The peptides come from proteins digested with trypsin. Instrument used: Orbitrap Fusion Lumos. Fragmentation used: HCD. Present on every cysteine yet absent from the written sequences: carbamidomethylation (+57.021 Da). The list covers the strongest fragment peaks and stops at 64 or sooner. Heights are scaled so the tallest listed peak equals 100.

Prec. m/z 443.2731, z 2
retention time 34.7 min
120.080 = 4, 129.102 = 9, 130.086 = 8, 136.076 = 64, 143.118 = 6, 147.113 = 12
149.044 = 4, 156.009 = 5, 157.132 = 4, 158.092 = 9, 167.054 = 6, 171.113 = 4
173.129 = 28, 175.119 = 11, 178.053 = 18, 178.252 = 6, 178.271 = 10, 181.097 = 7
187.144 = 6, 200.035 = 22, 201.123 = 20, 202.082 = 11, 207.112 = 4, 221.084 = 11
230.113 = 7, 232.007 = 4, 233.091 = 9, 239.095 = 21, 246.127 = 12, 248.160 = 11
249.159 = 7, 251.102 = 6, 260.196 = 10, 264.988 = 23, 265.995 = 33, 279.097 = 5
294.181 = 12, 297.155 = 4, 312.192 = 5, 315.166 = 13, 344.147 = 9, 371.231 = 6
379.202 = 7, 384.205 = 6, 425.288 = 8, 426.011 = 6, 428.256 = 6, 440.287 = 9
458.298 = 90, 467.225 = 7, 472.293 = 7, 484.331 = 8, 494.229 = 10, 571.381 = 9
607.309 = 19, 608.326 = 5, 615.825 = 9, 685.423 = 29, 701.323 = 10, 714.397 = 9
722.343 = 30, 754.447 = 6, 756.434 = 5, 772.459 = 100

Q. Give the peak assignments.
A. [(147.113, "y1"), (260.196, "y2"), (458.298, "y4"), (571.381, "y5"), (685.423, "y6"), (772.459, "y7"), (201.123, "b2"), (315.166, "b3"), (129.102, "y1-H2O"), (130.086, "y1-NH3"), (440.287, "y4-H2O"), (754.447, "y7-H2O"), (297.155, "b3-H2O"), (173.129, "a2"), (294.181, "internal-IPT-H2O"), (312.192, "internal-IPT")]

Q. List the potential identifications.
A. ISNIPTIK
Reliability: 0.99